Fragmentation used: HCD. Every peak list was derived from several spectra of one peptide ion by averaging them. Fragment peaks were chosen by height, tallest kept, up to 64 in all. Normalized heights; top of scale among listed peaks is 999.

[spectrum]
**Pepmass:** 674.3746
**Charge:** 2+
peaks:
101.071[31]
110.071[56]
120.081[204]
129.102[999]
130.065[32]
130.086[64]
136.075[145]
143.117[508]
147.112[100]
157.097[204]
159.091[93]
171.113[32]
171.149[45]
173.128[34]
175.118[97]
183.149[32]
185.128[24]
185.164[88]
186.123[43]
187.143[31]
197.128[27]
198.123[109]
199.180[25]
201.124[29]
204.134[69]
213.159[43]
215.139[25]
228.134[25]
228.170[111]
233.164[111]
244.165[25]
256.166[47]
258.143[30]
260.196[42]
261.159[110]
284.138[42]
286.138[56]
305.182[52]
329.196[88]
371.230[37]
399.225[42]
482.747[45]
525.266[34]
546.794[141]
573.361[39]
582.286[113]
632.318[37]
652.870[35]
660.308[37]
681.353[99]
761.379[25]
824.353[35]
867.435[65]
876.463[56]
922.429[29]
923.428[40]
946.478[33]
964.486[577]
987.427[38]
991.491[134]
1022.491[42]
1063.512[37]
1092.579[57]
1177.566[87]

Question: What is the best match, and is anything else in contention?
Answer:
* [Carbamyl]-LVKPWVGGYTGK	0.99

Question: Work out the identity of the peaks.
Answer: 147.112 y1, 204.134 y2, 305.182 y3, 525.266 y5, 582.286 y6, 681.353 y7, 867.435 y8, 964.486 y9, 482.747 y9^2, 1092.579 y10, 546.794 y10^2, 157.097 b1, 256.166 b2, 130.086 y1-17, 186.123 y2-18, 946.478 y9-18, 129.102 a1, 228.170 a2, 284.138 internal-PW, 660.308 internal-PWVGGY, 136.075 imm(Y), 159.091 imm(W)

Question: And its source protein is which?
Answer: Periplasmic oligopeptide-binding protein OppA (oppA, P23843), residues 516 to 527.

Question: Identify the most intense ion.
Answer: The peak at m/z 129.102 is assigned to a1, which represents the first residue (L), charge 1+, minus CO.